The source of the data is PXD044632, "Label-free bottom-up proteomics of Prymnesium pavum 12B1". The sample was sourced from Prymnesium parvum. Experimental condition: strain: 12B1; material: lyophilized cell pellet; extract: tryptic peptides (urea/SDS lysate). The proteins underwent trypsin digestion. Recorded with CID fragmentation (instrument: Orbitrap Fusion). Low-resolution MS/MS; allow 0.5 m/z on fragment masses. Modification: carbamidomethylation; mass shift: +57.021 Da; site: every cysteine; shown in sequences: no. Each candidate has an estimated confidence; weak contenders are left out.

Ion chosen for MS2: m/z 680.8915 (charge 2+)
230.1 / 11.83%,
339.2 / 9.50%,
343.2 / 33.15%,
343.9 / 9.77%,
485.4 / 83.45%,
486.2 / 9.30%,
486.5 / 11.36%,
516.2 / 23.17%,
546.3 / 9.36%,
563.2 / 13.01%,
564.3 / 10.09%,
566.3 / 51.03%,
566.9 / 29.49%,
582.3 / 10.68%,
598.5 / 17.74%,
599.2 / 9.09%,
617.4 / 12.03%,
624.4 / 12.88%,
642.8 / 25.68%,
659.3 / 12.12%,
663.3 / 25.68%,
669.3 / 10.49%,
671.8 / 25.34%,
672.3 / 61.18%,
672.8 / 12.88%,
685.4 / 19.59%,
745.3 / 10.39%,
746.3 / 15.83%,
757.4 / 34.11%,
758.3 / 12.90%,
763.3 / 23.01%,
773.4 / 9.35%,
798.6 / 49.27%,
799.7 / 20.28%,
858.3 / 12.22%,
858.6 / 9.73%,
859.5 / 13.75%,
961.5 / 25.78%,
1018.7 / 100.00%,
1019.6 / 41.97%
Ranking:
- NDIGYLSIPIKK	very strong
Molecular formula: C63H105N15O18
Calculated mass: 1359.7762 Da
Error: -5.7 ppm
Species: Prymnesium parvum
Measured neutral mass: 1359.768 Da
Annotated peaks:
230.1	b2
343.2	b3
485.4	y4
546.3	b5-NH3
563.2	b5
566.3	y10^2
598.5	y5
659.3	b6-NH3
672.3	parent-H2O^2
685.4	y6
745.3	b7-H2O
746.3	b7-NH3
763.3	b7
798.6	y7
799.7	y7+i
859.5	b8-NH3
961.5	y8
1018.7	y9
1019.6	y9+i